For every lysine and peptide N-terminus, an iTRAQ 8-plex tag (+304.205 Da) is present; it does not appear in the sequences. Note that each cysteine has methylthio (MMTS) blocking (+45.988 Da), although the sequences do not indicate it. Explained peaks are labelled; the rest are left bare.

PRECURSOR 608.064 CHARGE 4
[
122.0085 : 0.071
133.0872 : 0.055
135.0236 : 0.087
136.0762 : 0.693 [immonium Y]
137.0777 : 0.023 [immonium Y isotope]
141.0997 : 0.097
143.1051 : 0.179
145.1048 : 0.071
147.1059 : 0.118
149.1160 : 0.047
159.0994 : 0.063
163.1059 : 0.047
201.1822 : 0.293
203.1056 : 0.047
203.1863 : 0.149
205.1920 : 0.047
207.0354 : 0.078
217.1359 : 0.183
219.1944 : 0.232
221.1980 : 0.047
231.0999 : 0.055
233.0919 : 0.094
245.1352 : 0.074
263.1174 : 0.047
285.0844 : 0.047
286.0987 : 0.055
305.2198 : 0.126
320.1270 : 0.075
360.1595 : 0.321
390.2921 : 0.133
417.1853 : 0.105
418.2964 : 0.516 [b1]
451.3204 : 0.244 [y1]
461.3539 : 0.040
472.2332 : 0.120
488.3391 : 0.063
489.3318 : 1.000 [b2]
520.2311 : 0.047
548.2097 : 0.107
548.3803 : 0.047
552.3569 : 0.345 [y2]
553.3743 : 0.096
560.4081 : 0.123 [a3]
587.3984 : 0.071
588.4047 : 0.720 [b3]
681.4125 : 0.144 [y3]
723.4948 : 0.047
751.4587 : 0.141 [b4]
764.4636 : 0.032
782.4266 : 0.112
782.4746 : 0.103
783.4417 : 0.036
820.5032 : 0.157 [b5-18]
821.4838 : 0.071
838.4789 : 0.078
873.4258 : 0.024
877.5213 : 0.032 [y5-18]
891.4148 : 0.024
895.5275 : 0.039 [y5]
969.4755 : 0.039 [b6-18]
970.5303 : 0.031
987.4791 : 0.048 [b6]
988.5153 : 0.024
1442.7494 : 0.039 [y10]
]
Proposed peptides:
#1 IAVYSCPFDGMITETK	99%
Molecular formula: C94[13C]14H173N23[15N]2O31S3
Cleavages seen: 9 of 15
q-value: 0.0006
Protein: T-complex protein 1 subunit theta (CCT8, P50990)
Residues: 239-254
Precursor neutral mass: 2428.227 Da

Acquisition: The sample was obtained from Homo sapiens. Proteolysis: trypsin. The instrument used was TripleTOF 5600.